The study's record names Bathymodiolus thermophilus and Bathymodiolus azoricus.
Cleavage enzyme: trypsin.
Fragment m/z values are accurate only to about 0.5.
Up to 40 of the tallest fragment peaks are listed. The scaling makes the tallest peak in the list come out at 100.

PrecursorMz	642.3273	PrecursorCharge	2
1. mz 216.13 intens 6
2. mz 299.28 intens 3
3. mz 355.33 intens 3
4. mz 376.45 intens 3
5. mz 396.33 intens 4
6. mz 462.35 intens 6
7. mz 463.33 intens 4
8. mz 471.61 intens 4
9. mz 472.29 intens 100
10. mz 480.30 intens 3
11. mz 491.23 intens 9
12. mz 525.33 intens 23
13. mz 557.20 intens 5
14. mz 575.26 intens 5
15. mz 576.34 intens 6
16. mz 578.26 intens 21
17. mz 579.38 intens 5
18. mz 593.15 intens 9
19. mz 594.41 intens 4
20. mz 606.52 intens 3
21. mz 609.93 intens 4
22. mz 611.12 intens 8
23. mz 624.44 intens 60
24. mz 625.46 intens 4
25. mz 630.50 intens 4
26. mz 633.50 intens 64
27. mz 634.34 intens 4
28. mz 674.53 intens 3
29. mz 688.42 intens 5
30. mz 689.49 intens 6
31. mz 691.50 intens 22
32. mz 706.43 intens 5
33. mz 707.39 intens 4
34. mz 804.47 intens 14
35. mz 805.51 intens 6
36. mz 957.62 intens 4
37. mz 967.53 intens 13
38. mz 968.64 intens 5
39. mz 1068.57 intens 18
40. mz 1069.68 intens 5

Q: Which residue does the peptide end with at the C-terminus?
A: K, lysine.

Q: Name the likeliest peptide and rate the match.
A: NTTYILSDTQK
Posterior probability: 0.99
Runners-up: none in contention

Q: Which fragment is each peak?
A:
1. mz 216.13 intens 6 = b2
2. mz 299.28 intens 3 = b3-H2O
3. mz 355.33 intens 3 = ?
4. mz 376.45 intens 3 = ?
5. mz 396.33 intens 4 = ?
6. mz 462.35 intens 6 = b4-H2O
7. mz 463.33 intens 4 = ?
8. mz 471.61 intens 4 = ?
9. mz 472.29 intens 100 = ?
10. mz 480.30 intens 3 = b4
11. mz 491.23 intens 9 = y4
12. mz 525.33 intens 23 = ?
13. mz 557.20 intens 5 = ?
14. mz 575.26 intens 5 = b5-H2O
15. mz 576.34 intens 6 = ?
16. mz 578.26 intens 21 = y5
17. mz 579.38 intens 5 = y5 iso1
18. mz 593.15 intens 9 = b5
19. mz 594.41 intens 4 = ?
20. mz 606.52 intens 3 = ?
21. mz 609.93 intens 4 = ?
22. mz 611.12 intens 8 = ?
23. mz 624.44 intens 60 = ?
24. mz 625.46 intens 4 = ?
25. mz 630.50 intens 4 = ?
26. mz 633.50 intens 64 = prec-H2O^2
27. mz 634.34 intens 4 = ?
28. mz 674.53 intens 3 = ?
29. mz 688.42 intens 5 = b6-H2O
30. mz 689.49 intens 6 = b6-NH3
31. mz 691.50 intens 22 = y6
32. mz 706.43 intens 5 = b6
33. mz 707.39 intens 4 = ?
34. mz 804.47 intens 14 = y7
35. mz 805.51 intens 6 = y7 iso1
36. mz 957.62 intens 4 = ?
37. mz 967.53 intens 13 = y8
38. mz 968.64 intens 5 = y8 iso1
39. mz 1068.57 intens 18 = y9
40. mz 1069.68 intens 5 = y9 iso1

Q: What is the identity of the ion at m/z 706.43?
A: The ion observed at m/z 706.43 is b6. It represents the first 6 residues (NTTYIL), charge 1+.

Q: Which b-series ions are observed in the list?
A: b2, b4, b5 and b6.

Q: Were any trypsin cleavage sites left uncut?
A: None present.